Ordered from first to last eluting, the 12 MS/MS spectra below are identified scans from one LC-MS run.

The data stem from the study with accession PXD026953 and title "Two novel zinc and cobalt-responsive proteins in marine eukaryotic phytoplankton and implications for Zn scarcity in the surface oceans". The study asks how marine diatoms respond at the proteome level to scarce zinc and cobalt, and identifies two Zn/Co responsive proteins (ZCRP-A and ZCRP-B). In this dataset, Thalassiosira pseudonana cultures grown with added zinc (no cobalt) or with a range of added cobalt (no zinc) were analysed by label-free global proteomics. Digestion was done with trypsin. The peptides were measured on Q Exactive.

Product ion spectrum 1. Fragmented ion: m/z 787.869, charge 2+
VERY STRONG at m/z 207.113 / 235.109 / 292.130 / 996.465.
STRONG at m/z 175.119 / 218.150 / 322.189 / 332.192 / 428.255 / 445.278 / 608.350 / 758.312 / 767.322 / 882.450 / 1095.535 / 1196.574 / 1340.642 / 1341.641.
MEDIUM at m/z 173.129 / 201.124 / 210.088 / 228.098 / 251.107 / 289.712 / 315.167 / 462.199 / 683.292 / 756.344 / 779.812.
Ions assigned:
218.150 y2
332.192 y3
445.278 y4
996.465 y9
1095.535 y10
1196.574 y11
1340.642 y13
235.109 b2
292.130 b3
201.124 y2-NH3
315.167 y3-NH3
428.255 y4-NH3
462.199 b5-H2O
207.113 a2
1341.641 y13 13C
Interpretation: YAGSTVDSGEYLNAK [99%]
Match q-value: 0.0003
Precursor neutral mass: 1573.723 Da

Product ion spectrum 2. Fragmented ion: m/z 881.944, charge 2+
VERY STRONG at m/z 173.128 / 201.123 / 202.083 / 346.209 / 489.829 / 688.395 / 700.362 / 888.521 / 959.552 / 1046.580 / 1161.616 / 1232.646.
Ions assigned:
346.209 y4
688.395 y8
888.521 y10
959.552 y11
1046.580 y12
1161.616 y13
1232.646 y14
201.123 b2
173.128 a2
202.083 SN internal
Interpretation: SLSNEADSASIAGTIAGAK [90%]
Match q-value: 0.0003
Precursor neutral mass: 1761.873 Da

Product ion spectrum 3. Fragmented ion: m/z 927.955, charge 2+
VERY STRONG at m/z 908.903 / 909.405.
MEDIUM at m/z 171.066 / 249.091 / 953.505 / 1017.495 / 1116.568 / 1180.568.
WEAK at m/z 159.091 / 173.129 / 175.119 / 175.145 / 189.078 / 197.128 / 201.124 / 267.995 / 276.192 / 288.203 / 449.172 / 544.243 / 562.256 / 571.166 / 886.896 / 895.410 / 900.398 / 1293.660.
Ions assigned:
175.119 y1
1017.495 y9
1180.568 y10
1293.660 y11
249.091 b2
449.172 b4
562.256 b5
953.505 y9-CH4SO
1116.568 y10-CH4SO
544.243 b5-H2O
Interpretation: M[Oxidation]TAELIYPVAIEEGM[Oxidation]R [90%]
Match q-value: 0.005
Precursor neutral mass: 1853.895 Da

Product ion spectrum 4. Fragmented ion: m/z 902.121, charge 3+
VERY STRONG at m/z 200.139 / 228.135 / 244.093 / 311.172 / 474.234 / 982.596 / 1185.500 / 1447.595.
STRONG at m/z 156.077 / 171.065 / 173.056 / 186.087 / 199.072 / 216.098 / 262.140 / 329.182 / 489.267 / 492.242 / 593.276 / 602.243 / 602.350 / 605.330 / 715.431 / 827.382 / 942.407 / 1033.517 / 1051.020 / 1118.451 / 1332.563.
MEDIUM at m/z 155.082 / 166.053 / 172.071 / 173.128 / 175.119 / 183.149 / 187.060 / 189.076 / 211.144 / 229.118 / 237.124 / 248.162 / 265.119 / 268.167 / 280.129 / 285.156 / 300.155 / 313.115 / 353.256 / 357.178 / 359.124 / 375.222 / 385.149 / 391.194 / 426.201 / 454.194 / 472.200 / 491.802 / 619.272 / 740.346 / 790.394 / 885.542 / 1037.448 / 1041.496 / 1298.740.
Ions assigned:
262.140 y2
375.222 y3
489.267 y4
602.350 y5
715.431 y6
885.542 y8
982.596 y9
491.802 y9^2+
228.135 b2
329.182 b3
492.242 b4
605.330 b5
1041.496 y24-H2O^2+
311.172 b3-H2O
474.234 b4-H2O
200.139 a2
155.082 PG internal
172.071 GGG internal
173.056 DG internal
183.149 LP-CO internal
211.144 LP internal
216.098 GGT internal
229.118 ID internal
237.124 TY-CO internal
265.119 TY internal
268.167 LPG internal
Interpretation: NITYLPGGTSSDGGSGGGGSPGLLLNIDK [90%]
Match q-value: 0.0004
Precursor neutral mass: 2703.341 Da

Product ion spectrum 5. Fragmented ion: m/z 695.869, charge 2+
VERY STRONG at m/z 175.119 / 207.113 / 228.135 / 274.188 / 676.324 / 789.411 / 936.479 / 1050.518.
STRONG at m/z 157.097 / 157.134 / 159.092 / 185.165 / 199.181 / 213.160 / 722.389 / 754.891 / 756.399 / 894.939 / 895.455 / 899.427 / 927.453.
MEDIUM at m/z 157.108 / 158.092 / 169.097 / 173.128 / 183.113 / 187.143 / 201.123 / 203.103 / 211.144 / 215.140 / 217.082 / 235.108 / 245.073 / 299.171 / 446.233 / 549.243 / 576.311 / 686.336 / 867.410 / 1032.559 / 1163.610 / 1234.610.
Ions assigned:
175.119 y1
274.188 y2
446.233 y4
676.324 y6
789.411 y7
936.479 y8
1050.518 y9
1163.610 y10
157.097 b2
228.135 b3
157.108 y1-H2O
158.092 y1-NH3
187.143 LT-CO internal
215.140 LT internal
299.171 AIN internal
Interpretation: GVAINFLTEGDVR [99%]
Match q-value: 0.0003
Precursor neutral mass: 1389.723 Da

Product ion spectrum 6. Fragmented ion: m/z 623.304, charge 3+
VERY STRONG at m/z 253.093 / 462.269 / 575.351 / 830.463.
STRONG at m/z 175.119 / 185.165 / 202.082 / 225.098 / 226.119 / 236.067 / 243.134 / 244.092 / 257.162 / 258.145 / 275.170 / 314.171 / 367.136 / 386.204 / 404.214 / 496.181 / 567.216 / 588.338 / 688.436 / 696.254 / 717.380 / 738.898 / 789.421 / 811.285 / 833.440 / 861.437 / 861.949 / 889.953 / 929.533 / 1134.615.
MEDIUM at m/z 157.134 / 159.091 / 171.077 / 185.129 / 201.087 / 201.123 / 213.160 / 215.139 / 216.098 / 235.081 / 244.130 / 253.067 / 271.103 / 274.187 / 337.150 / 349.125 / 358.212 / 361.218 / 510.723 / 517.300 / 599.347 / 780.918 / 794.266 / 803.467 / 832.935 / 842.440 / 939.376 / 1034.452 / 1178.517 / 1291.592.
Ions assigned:
275.170 y2
404.214 y3
517.300 y4
588.338 y5
717.380 y6
830.463 y7
929.533 y8
253.093 b2
367.136 b3
496.181 b4
567.216 b5
696.254 b6
811.285 b7
939.376 b8
257.162 y2-H2O
258.145 y2-NH3
386.204 y3-H2O
235.081 b2-H2O
349.125 b3-H2O
794.266 b7-NH3
510.723 b9-H2O^2+
225.098 a2
157.134 AL-CO internal
185.129 AL internal
185.165 VI-CO internal
201.087 EA internal
213.160 VI internal
215.139 IE-CO internal
216.098 NE-CO internal
243.134 IE internal
244.092 NE internal
244.130 DK internal
314.171 IEA internal
Interpretation: DHNEAEDKVIEALEQK [99%]
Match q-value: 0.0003
Precursor neutral mass: 1866.890 Da
Probable co-eluting peptide: SGGSTGERPFSDIITSVR [z=3] - y1 175.119, b3 202.082, y2 274.187, y3 361.218, y4 462.269, y5 575.351, y6 688.436, y7 803.467, y10 1134.615, b13 1291.592

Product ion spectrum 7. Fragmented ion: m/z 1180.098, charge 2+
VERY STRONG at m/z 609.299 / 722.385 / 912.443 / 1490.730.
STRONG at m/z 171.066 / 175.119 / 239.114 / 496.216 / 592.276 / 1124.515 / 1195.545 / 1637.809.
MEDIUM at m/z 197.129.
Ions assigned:
912.443 y8
1124.515 y10
1195.545 y11
1490.730 y14
1637.809 y15
239.114 b2
496.216 b4
609.299 b5
722.385 b6
592.276 b5-NH3
197.129 PV internal
Interpretation: THQELIFPVVAPDPENNPDVK [90%]
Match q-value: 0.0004
Precursor neutral mass: 2358.181 Da

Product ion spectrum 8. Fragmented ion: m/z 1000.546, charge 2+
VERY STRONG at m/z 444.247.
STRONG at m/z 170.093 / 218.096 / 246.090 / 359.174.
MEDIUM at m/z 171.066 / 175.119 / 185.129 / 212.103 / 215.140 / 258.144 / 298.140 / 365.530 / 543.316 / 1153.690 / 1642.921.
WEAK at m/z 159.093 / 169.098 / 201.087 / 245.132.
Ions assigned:
444.247 y4
543.316 y5
1153.690 y11
246.090 b2
359.174 b3
258.144 y2-H2O
218.096 a2
169.098 PA internal
201.087 AE internal
215.140 IT internal
245.132 MI internal
298.140 PAE internal
Interpretation: NMITGSATADVGLLLVPAEK [90%]
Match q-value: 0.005
Precursor neutral mass: 1999.077 Da

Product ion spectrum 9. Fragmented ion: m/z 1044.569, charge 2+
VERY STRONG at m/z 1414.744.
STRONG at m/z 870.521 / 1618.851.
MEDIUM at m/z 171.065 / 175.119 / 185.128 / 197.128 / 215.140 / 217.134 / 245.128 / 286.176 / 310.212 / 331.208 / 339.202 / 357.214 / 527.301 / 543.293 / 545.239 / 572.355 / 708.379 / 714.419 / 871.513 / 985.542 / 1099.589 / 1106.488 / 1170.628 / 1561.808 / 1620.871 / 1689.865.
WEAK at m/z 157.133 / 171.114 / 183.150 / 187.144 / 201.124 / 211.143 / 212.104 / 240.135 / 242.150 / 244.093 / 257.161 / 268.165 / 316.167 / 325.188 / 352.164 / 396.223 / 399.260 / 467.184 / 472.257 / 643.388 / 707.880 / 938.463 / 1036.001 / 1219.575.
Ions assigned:
175.119 y1
331.208 y3
572.355 y5
643.388 y6
714.419 y7
870.521 y9
985.542 y10
1099.589 y11
1170.628 y12
1414.744 y14
707.880 y14^2+
1561.808 y15
1618.851 y16
1689.865 y17
215.140 b2
399.260 b4
257.161 y2-NH3
197.128 b2-H2O
310.212 b3-H2O
187.144 a2
157.133 LA-CO internal
171.114 VA internal
185.128 LA internal
217.134 FP-CO internal
242.150 LQ internal
245.128 FP internal
268.165 TLA-H2O internal
286.176 TLA internal
316.167 PFA internal
357.214 TLAA internal
545.239 PFAND internal
Interpretation: LTLAAGFPFANDGVAALQGVR [99%]
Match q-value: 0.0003
Precursor neutral mass: 2087.123 Da

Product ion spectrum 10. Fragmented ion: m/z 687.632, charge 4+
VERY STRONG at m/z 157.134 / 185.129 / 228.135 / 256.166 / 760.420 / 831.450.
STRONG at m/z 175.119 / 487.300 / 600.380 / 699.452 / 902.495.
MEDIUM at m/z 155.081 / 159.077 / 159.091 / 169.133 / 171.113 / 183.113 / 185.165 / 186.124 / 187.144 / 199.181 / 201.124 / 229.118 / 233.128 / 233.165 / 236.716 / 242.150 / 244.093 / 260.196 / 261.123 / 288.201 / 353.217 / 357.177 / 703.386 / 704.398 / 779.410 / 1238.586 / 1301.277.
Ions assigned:
260.196 y2
703.386 y7
760.420 y8
831.450 y9
902.495 y10
185.129 b2
256.166 b3
157.134 a2
159.077 GT internal
171.113 LG internal
186.124 GK internal
233.128 PY-CO internal
242.150 ALG internal
244.093 GAD internal
261.123 PY internal
357.177 LGAD internal
Interpretation: ALALGADSVGVGKPYLYGLAAGGTEGVIK [90%]
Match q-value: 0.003
Precursor neutral mass: 2746.499 Da

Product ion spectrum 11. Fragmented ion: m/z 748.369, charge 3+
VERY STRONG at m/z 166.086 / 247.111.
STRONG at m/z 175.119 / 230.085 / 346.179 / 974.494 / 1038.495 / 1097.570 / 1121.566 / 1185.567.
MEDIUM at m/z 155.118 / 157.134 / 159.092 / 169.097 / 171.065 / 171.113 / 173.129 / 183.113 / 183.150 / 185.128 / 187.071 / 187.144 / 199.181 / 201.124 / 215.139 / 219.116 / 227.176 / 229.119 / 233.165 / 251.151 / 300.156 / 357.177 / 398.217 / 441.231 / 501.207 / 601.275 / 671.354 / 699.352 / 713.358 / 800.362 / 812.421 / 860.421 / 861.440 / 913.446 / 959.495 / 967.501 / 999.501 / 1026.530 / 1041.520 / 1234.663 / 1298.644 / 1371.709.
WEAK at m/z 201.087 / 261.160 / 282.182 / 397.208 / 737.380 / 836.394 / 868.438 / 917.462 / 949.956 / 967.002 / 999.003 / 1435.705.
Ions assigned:
175.119 y1
1038.495 y8
1185.567 y9
1298.644 y10
1435.705 y11
999.003 y16^2+
247.111 b2
346.179 b3
974.494 y8-CH4SO
1121.566 y9-CH4SO
1371.709 y11-CH4SO
967.002 y16-CH4SO^2+
183.113 b2-CH4SO
282.182 b3-CH4SO
219.116 a2
398.217 FHL internal
501.207 DTFH internal
Interpretation: VM[Oxidation]VVDTFHLFPETM[Oxidation]EFLR [90%]
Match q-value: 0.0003
Precursor neutral mass: 2242.085 Da

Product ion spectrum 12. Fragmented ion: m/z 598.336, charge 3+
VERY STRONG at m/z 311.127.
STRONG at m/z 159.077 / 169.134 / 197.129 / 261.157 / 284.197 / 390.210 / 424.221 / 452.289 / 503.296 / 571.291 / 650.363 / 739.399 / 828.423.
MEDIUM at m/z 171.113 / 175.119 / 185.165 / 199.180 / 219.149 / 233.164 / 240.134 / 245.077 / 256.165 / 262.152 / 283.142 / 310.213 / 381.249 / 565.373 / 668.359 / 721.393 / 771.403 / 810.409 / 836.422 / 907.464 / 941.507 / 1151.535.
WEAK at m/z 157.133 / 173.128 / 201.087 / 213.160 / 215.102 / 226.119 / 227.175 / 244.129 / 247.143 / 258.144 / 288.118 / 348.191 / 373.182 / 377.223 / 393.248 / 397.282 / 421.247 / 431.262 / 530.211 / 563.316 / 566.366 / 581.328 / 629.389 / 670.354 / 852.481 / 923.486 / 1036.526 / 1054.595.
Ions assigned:
261.157 y2
424.221 y3
571.291 y4
670.354 y5
771.403 y6
828.423 y7
941.507 y8
1054.595 y9
563.316 y10^2+
159.077 b2
288.118 b3
668.359 b7
739.399 b8
852.481 b9
244.129 y2-NH3
810.409 y7-H2O
923.486 y8-H2O
721.393 b8-H2O
240.134 GTV-H2O internal
256.165 LAA internal
258.144 GTV internal
284.197 VLA internal
310.213 PVL internal
348.191 TVF internal
381.249 PVLA internal
452.289 PVLAA internal
565.373 PVLAAL internal
Interpretation: SAEPVLAALIGTVFYNK [99%]
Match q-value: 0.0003
Precursor neutral mass: 1791.986 Da